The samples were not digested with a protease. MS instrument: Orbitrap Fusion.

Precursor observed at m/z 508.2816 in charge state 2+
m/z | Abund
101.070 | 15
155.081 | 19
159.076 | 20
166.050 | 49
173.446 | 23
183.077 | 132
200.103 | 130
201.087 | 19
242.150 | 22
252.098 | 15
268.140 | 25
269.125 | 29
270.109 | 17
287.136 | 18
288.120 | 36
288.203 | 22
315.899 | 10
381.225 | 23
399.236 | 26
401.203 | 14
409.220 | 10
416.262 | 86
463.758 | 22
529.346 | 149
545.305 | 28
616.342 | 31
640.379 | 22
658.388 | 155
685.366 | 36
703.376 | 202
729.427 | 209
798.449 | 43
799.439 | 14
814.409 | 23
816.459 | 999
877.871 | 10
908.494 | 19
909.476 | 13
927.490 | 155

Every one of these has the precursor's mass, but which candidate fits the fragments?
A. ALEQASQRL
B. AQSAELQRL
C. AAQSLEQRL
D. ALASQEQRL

B (AQSAELQRL). Ion matches (b and y): 2 for A, 8 for B, 4 for C and 3 for D.

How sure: confident
Peak identities: 101.070 imm(Q) | 159.076 internal SA | 183.077 b2-NH3 | 200.103 b2 | 201.087 internal AE | 242.150 internal LQ | 269.125 b3-H2O | 270.109 b3-NH3 | 287.136 b3 | 288.120 internal SAE | 288.203 y2 | 399.236 y3-NH3 | 401.203 internal SAEL | 416.262 y3 | 463.758 y8-H2O++ | 529.346 y4 | 640.379 y5-H2O | 658.388 y5 | 729.427 y6 | 798.449 y7-H2O | 799.439 y7-NH3 | 816.459 y7 | 927.490 y8-NH3